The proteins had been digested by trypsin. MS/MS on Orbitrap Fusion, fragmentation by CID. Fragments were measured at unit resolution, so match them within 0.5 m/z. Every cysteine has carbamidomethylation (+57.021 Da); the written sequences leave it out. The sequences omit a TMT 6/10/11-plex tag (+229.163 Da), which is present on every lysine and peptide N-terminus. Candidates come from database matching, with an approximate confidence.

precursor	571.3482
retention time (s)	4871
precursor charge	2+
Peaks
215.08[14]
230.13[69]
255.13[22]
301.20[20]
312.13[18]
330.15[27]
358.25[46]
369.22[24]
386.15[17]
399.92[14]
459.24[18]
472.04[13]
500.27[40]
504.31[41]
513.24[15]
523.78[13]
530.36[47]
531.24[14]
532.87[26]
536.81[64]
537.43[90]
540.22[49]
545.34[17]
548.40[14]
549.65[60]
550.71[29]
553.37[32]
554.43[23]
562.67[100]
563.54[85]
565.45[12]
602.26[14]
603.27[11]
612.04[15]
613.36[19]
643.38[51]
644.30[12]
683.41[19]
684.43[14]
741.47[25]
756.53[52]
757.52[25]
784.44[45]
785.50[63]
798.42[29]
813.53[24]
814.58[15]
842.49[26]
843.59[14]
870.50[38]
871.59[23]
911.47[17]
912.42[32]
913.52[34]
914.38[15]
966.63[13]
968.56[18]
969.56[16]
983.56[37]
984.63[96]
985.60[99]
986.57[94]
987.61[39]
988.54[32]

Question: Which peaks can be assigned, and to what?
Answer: 255.13 is y2-NH3 | 312.13 is y3-NH3 | 330.15 is a1 | 358.25 is b1 | 369.22 is y4-NH3 | 386.15 is y4 | 459.24 is b2 | 513.24 is b3-NH3 | 530.36 is b3 | 531.24 is b3 M+1 | 562.67 is parent-H2O 2+ | 643.38 is b4 | 644.30 is b4 M+1 | 683.41 is y7 | 756.53 is b5 | 757.52 is b5 M+1 | 784.44 is y8 | 813.53 is b6 | 814.58 is b6 M+1 | 842.49 is a7 | 870.50 is b7 | 871.59 is b7 M+1

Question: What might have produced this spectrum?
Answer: QTALLGGPR
Confidence: near certain
Close rivals: none

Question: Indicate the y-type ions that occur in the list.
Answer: y4, y7 and y8.